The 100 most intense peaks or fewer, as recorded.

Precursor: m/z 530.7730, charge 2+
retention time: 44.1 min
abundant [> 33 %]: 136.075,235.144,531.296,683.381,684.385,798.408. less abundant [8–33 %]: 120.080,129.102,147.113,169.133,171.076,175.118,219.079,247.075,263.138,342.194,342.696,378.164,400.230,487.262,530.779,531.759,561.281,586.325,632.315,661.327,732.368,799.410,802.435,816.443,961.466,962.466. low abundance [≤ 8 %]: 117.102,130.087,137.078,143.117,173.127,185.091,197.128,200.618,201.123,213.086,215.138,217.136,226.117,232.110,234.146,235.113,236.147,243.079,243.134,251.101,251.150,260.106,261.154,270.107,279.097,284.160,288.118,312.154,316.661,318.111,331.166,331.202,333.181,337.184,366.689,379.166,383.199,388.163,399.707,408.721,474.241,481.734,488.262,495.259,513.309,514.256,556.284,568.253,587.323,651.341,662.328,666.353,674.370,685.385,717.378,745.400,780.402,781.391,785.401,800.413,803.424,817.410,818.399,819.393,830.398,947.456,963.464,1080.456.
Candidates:
1. VYDPVSPQR - very strong, 99%
Formula: C47H73N13O15; Calculated monoisotopic mass: 1059.5349 Da; Precursor mass error: -3.3 ppm; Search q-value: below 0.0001; Neutral mass: 1059.531 Da
What each peak is:
* 175.118 = y1+
* 400.230 = y3+
* 487.262 = y4+
* 586.325 = y5+
* 683.381 = y6+
* 342.194 = y6++
* 798.408 = y7+
* 399.707 = y7++
* 961.466 = y8+
* 263.138 = b2+
* 378.164 = b3+
* 383.199 = y3-NH3+
* 666.353 = y6-NH3+
* 780.402 = y7-H2O+
* 235.144 = a2+
* 169.133 = internal PV-CO
* 185.091 = internal SP
* 197.128 = internal PV
* 213.086 = internal DP
* 226.117 = internal PQ
* 251.101 = internal YD-CO
* 279.097 = internal YD
* 284.160 = internal PVS
* 312.154 = internal DPV
* 136.075 = imm. Y
* 137.078 = imm. Y isotope
* 236.147 = a2+ isotope
* 342.696 = y6++ isotope
* 379.166 = b3+ isotope
* 488.262 = y4+ isotope
* 587.323 = y5+ isotope
* 684.385 = y6+ isotope
* 685.385 = y6+ 2nd isotope
* 799.410 = y7+ isotope
* 800.413 = y7+ 2nd isotope
* 962.466 = y8+ isotope
* 963.464 = y8+ 2nd isotope

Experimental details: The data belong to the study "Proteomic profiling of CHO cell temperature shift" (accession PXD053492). Origin (species): Cricetulus griseus. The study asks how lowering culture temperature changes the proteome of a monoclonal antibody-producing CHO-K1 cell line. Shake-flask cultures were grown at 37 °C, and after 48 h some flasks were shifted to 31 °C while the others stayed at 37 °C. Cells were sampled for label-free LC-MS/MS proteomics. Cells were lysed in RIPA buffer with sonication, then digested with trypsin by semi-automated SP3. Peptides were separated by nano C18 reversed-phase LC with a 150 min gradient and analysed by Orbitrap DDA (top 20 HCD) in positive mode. The sample: strain: CHO-K1 (monoclonal antibody producing); material: cells; medium: SFM-II; treatment: 37 °C (no shift). enzyme=trypsin. Fragmentation by HCD; spectra measured on Orbitrap Eclipse.